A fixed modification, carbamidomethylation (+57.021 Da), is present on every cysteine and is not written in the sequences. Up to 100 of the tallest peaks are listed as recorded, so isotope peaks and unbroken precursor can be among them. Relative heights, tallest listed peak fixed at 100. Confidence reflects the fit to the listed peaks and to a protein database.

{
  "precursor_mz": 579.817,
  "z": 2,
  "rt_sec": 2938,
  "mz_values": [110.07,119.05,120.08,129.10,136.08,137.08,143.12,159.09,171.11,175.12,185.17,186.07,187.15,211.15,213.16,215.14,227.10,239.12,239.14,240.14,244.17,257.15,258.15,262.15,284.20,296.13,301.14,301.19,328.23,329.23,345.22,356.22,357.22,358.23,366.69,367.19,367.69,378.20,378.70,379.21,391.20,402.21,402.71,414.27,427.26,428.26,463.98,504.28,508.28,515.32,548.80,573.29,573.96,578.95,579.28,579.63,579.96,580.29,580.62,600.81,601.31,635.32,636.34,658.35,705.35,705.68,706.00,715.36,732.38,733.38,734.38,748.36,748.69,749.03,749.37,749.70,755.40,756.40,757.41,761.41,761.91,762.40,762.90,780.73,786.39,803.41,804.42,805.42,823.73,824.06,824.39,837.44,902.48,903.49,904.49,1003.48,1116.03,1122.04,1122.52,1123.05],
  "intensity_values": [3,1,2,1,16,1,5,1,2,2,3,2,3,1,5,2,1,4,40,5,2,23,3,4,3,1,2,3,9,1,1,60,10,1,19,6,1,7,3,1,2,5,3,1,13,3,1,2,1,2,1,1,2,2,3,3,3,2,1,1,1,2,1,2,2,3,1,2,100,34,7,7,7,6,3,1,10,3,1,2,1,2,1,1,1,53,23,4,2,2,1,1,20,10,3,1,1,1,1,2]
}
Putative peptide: (+42.01)-TIVAPMLESR (99%)
Modified residues: acetylation on the N-terminus
Chemical formula: C50H87N13O16S
Intensity explained: 77%
Bond coverage: 9 of 9
From protein: Procollagen galactosyltransferase 2 (COLGALT2, Q8IYK4)
Position in protein: 187-196
Protein's organism: Homo sapiens
Measured neutral mass: 1157.619 Da
Fragment assignments: y6 732.38, b3 356.22, y7 803.41, b2-H2O 239.14, y6 M+1 733.38, y7 M+1 804.42, b2 257.15, y8 902.48, y6^2+ 366.69, b4 427.26, y8 M+1 903.49, b3 M+1 357.22, a3 328.23, y6 M+2 734.38, y6^2+ M+1 367.19, y7^2+ 402.21, IV internal 213.16, VA-CO internal 143.12, b2-H2O M+1 240.14, y2 262.15, y7 M+2 805.42, IV-CO internal 185.17, y7^2+ M+1 402.71, b4 M+1 428.26, y8 M+2 904.49, IVA internal 284.20, b2 M+1 258.15, VA internal 171.11, y4 504.28, y5 635.32, y3 391.20, y1 175.12, a3 M+1 329.23, y6^2+ M+2 367.69, y7-NH3 786.39, b3 M+2 358.23, y9^2+ 508.28

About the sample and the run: Origin (species): Homo sapiens. Digestion was done with trypsin. Fragmented by HCD.